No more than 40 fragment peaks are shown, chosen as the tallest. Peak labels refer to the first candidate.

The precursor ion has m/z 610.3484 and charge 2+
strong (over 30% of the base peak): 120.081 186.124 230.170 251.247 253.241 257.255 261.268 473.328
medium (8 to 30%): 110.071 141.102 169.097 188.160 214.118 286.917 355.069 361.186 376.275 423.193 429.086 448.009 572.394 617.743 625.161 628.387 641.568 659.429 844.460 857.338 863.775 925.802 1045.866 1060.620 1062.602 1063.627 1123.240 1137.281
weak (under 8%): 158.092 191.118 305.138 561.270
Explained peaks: y1+ at 376.275 | y2+ at 473.328 | y3+ at 572.394 | y4+ at 659.429 | b2+ at 214.118 | b3+ at 361.186 | b5+ at 561.270 | a2+ at 186.124 | F immonium at 120.081 | whole tag at 230.170
What it could be:
- NVFAESVPK[TMT6plex], probability 99%
Modifications: a TMT 6/10/11-plex tag on K9 | Precursor mass error: +0.9 ppm | Share of listed intensity explained: 32% | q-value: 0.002 | Source protein: Uncharacterized protein (MGAL_10B081893, A0A8B6C383) | Location: 433-441 | Organism: Mytilus galloprovincialis | Measured neutral mass: 1218.682 Da

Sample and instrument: The sample material stems from Mytilus galloprovincialis. Recorded for this sample: run type: fraction series; material: gills; mixed conditions: control, solvent control (acetone) and TDCPP 10 µg/L at 7 and 28 days; extract: high pH reversed-phase peptide fraction; fraction: fraction 3. The proteins were cleaved with trypsin. Spectra were acquired on LTQ Orbitrap Elite.